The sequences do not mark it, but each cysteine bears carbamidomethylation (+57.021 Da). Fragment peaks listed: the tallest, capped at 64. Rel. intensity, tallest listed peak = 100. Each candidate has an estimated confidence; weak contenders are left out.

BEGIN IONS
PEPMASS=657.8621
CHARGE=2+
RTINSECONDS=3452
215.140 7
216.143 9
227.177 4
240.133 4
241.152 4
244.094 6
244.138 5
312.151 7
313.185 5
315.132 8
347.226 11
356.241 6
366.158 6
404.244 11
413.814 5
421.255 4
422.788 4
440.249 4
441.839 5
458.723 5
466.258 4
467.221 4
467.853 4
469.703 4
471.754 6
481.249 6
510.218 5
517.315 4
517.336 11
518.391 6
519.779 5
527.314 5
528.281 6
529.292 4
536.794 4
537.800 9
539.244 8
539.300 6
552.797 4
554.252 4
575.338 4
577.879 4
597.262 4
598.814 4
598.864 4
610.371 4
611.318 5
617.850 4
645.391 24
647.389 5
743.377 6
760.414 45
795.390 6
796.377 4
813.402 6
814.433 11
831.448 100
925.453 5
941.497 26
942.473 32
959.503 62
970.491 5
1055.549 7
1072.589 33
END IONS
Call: ELLQADQLGSLK
Match confidence: 99%
Bond coverage: 9 of 11 | Protein: Nuclear pore complex protein Nup133 (NUP133, F1MM55) | Location: 1143-1154 | Protein's organism: Bos taurus | Measured neutral mass: 1313.710 Da | Order not fixed by the main ion series: E1-L2, L11-K12
Peak annotations:
* 347.226 = y3
* 404.244 = y4
* 517.336 = y5
* 645.391 = y6
* 760.414 = y7
* 831.448 = y8
* 959.503 = y9
* 1072.589 = y10
* 536.794 = y10(2+)
* 1055.549 = b10
* 743.377 = y7-17
* 814.433 = y8-17
* 941.497 = y9-18
* 942.473 = y9-17
* 471.754 = y9-17(2+)
* 528.281 = y10-17(2+)
* 466.258 = b4-18
* 215.140 = a2
* 313.185 = internal LQA

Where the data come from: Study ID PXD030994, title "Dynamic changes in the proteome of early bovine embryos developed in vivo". The origin of the sample is Bos taurus. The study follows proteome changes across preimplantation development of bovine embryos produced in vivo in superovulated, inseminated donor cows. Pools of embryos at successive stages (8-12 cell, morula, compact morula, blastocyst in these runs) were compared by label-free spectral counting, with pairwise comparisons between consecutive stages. Conditions of this sample: strain: Holstein (donor dams); material: pooled embryos; setting: developed in vivo; time: 8-12 cell stage. Protein digestion was performed with trypsin. Spectra were acquired on timsTOF Pro.